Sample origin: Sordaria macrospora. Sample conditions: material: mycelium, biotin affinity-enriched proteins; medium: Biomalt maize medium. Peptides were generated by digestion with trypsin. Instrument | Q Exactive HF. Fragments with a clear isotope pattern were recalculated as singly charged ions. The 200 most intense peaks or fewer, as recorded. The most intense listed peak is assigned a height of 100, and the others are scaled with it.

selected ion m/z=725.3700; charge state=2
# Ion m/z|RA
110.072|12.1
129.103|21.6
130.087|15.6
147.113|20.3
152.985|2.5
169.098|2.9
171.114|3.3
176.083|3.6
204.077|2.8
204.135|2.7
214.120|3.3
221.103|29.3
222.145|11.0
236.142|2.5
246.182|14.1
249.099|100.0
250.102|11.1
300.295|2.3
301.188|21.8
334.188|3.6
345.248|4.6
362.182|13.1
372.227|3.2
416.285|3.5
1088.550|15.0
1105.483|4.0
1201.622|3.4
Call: (-17.03)-QHIGGNSDLEAVVK
Posterior probability: 90%
Mods: cyclisation to pyroglutamate on the N-terminus | Formula: C62H100N18O22 | Matched intensity: 82% | Backbone bonds with an ion: 6 of 13 | Organism: Sordaria macrospora
Ion assignments:
249.099 → b(2)
221.103 → a(2)
129.103 → y(1)-H2O
147.113 → y(1)
130.087 → y(1)-NH3
1088.550 → y(11)
246.182 → y(2)
362.182 → b(3)
110.072 → immonium H
250.102 → b(2) isotope
345.248 → y(3)
1105.483 → b(11)
334.188 → a(3)
416.285 → y(4)
1201.622 → y(12)
171.114 → internal-IG